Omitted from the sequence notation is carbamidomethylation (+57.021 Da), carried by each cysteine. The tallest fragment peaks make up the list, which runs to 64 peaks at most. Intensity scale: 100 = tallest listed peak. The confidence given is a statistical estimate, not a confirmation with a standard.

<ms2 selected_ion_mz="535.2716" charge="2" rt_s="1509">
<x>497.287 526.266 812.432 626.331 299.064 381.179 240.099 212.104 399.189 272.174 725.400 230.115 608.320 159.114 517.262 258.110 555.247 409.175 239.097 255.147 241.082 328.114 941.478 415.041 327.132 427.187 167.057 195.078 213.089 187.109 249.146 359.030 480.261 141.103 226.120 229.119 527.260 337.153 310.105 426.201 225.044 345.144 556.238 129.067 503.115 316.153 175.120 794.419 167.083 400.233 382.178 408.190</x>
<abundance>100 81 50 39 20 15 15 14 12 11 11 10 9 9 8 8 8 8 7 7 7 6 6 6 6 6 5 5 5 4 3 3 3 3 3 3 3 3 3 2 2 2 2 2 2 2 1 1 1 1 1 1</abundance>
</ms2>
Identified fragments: y1 at 175.120 | y2 at 272.174 | y3 at 400.233 | y4 at 497.287 | y4++ at 249.146 | y5 at 626.331 | y6 at 725.400 | y7 at 812.432 | y8 at 941.478 | b2 at 258.110 | b3 at 345.144 | y2-NH3 at 255.147 | y4-NH3 at 480.261 | y5-H2O at 608.320 | y7-H2O at 794.419 | b2-H2O at 240.099 | b2-NH3 at 241.082 | b3-H2O at 327.132 | b3-NH3 at 328.114 | b4-H2O at 426.201 | b4-NH3 at 427.187 | b5-H2O at 555.247 | a2 at 230.115 | parent-H2O++ at 526.266 | internal SV-CO at 159.114 | internal SV at 187.109 | internal PQ at 226.120 | internal VE at 229.119 | internal ESV at 316.153
Putative IDs:
#1 QESVEPQPR, confident, 99%
Formula: C44H72N14O17 | Calculated mass: 1068.5200 Da | Share of listed intensity explained: 76% | From protein: Zinc finger and SCAN domain-containing protein 29 (ZSCAN29, Q8IWY8) | Neutral mass: 1068.529 Da | Residues the ladder does not order: none

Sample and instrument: Sample species: Homo sapiens. Digestion protease: trypsin. MS2 fragmentation method: HCD.